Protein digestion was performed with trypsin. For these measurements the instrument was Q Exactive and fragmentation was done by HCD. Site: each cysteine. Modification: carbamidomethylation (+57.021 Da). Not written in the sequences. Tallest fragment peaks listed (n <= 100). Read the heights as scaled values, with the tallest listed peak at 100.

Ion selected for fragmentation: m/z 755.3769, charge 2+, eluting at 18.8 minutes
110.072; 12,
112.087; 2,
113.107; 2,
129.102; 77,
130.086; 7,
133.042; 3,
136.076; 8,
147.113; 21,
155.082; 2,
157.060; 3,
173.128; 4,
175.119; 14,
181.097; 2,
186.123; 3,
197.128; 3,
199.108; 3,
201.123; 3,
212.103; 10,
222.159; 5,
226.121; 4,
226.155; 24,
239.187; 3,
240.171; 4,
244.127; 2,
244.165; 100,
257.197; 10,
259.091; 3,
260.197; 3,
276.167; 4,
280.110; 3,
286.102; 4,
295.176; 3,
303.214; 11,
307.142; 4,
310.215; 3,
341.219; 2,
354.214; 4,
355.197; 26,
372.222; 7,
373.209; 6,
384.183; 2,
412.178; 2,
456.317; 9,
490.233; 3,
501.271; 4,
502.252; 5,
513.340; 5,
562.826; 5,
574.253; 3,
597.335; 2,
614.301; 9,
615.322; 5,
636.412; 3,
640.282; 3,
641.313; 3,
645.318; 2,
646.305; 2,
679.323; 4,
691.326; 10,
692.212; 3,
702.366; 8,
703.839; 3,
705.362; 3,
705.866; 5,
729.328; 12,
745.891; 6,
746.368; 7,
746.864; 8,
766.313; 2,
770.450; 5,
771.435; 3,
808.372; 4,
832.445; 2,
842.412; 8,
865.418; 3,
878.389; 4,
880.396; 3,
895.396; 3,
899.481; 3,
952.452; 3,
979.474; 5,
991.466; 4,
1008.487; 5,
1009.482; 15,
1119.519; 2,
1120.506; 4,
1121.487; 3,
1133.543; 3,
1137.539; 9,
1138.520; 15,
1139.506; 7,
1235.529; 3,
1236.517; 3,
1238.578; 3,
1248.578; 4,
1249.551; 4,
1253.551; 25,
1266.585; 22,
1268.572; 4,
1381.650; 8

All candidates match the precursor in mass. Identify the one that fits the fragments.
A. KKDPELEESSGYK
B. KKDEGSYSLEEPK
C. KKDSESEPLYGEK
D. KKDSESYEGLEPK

The answer is KKDEGSYSLEEPK, option B.

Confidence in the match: 0.99
Explained peaks: {"147.11": "y1", "244.17": "y2", "373.21": "y3", "502.25": "y4", "702.37": "y6", "865.42": "y7", "952.45": "y8", "1009.48": "y9", "1138.52": "y10", "1253.55": "y11", "1381.65": "y12", "691.33": "y12(2+)", "257.20": "b2", "372.22": "b3", "501.27": "b4", "645.32": "b6", "808.37": "b7", "1008.49": "b9", "1137.54": "b10", "1266.59": "b11", "129.10": "y1-18", "130.09": "y1-17", "226.16": "y2-18", "1121.49": "y10-17", "1235.53": "y11-18", "1236.52": "y11-17", "239.19": "b2-18", "240.17": "b2-17", "354.21": "b3-18", "355.20": "b3-17", "878.39": "b8-17", "991.47": "b9-17", "1119.52": "b10-18", "1120.51": "b10-17", "1248.58": "b11-18", "1249.55": "b11-17", "746.37": "p-18(2+)", "746.86": "p-17(2+)", "173.13": "internal SL-28", "201.12": "internal SL", "244.13": "internal KD", "259.09": "internal EE", "136.08": "immonium Y"}